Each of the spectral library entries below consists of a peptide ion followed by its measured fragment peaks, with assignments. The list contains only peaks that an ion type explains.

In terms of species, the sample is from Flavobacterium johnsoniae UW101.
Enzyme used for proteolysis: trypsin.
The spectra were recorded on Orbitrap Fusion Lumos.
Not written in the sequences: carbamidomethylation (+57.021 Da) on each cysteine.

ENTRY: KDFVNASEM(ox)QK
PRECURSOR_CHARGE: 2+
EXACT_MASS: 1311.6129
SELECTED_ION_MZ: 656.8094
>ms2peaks
129.101 ... 999 = y(1)-18,
130.085 ... 119 = y(1)-17,
147.112 ... 197 = y(1),
226.117 ... 202 = b(2)-18,
227.101 ... 89 = b(2)-17,
244.128 ... 274 = b(2),
257.160 ... 47 = y(2)-18,
258.143 ... 97 = y(2)-17,
275.169 ... 69 = y(2),
358.206 ... 114 = y(3)-64,
373.185 ... 96 = b(3)-18,
374.168 ... 82 = b(3)-17,
391.195 ... 130 = b(3),
422.204 ... 138 = y(3),
462.268 ... 123 = a(4),
490.263 ... 109 = b(4),
551.245 ... 51 = y(4),
574.279 ... 140 = y(5)-64,
587.279 ... 67 = b(5)-17,
624.810 ... 391 = parent-64^2+,
638.278 ... 187 = y(5),
645.317 ... 118 = y(6)-64,
648.298 ... 53 = parent-17^2+,
675.342 ... 69 = b(6),
709.314 ... 157 = y(6),
759.357 ... 343 = y(7)-64,
806.332 ... 71 = y(7)-17,
823.355 ... 421 = y(7),
858.425 ... 167 = y(8)-64,
891.413 ... 97 = b(8),
922.423 ... 168 = y(8),
974.452 ... 58 = b(9)-64,
1005.492 ... 221 = y(9)-64,
1069.491 ... 138 = y(9),
1102.505 ... 51 = b(10)-64,
1120.517 ... 257 = y(10)-64,
1184.511 ... 151 = y(10)
$$$$
Posterior probability: 99%

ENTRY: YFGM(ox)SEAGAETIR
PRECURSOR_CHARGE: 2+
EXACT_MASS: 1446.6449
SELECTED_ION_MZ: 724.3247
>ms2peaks
136.075 ... 676 = imm(Y),
158.091 ... 25 = y(1)-17,
175.118 ... 194 = y(1),
205.063 ... 103 = internal-GM(ox),
205.096 ... 47 = internal-FG,
217.081 ... 32 = internal-SE,
235.074 ... 29 = internal-M(ox)S,
274.084 ... 24 = internal-GM(ox)S-18,
283.143 ... 785 = a(2),
288.201 ... 61 = y(2),
292.095 ... 36 = internal-GM(ox)S,
311.137 ... 175 = b(2),
352.130 ... 46 = internal-FGM(ox),
364.115 ... 24 = internal-M(ox)SE,
368.158 ... 295 = b(3),
372.223 ... 23 = y(3)-17,
389.249 ... 176 = y(3),
501.265 ... 34 = y(4)-17,
515.195 ... 35 = b(4),
518.290 ... 83 = y(4),
589.328 ... 85 = y(5),
629.322 ... 26 = y(6)-17,
646.348 ... 516 = y(6),
700.362 ... 26 = y(7)-17,
717.384 ... 755 = y(7),
828.413 ... 44 = y(8)-18,
846.426 ... 326 = y(8),
915.447 ... 142 = y(9)-18,
933.457 ... 839 = y(9),
1016.489 ... 155 = y(10)-64,
1073.514 ... 999 = y(11)-64,
1080.491 ... 45 = y(10),
1119.506 ... 30 = y(11)-18,
1137.511 ... 302 = y(11),
1220.581 ... 80 = y(12)-64,
1284.580 ... 31 = y(12)
$$$$
Posterior probability: 99%

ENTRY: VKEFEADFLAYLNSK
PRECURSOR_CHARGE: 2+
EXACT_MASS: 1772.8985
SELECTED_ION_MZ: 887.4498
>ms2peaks
147.112 ... 223 = y(1),
216.133 ... 176 = y(2)-18,
228.133 ... 106 = internal-LN,
228.169 ... 555 = b(2),
234.144 ... 639 = y(2),
235.107 ... 197 = internal-AY,
240.133 ... 379 = internal-KE-18,
249.122 ... 274 = internal-EF-28,
249.158 ... 120 = internal-YL-28,
258.143 ... 114 = internal-KE,
259.106 ... 171 = internal-EF-18,
261.158 ... 125 = internal-FL,
263.101 ... 106 = internal-DF,
277.117 ... 279 = internal-EF,
277.153 ... 122 = internal-YL,
298.102 ... 105 = internal-EAD-18,
316.112 ... 110 = internal-EAD,
330.176 ... 128 = y(3)-18,
331.160 ... 422 = y(3)-17,
332.195 ... 152 = internal-FLA,
334.138 ... 191 = internal-ADF,
339.201 ... 217 = b(3)-18,
348.187 ... 999 = y(3),
357.211 ... 692 = b(3),
376.185 ... 229 = internal-DFL,
391.196 ... 115 = internal-YLN,
405.211 ... 125 = internal-KEF,
444.243 ... 146 = y(4)-17,
447.222 ... 309 = internal-ADFL,
461.270 ... 756 = y(4),
463.180 ... 189 = internal-FEAD,
607.306 ... 135 = y(5)-17,
624.332 ... 736 = y(5),
678.347 ... 108 = y(6)-17,
695.368 ... 672 = y(6),
704.357 ... 129 = b(6),
808.452 ... 300 = y(7),
955.519 ... 310 = y(8),
966.451 ... 126 = b(8),
1070.542 ... 195 = y(9),
1141.582 ... 330 = y(10),
1150.572 ... 150 = b(10),
1270.622 ... 234 = y(11),
1417.693 ... 214 = y(12),
1546.734 ... 173 = y(13)
$$$$
Posterior probability: 99%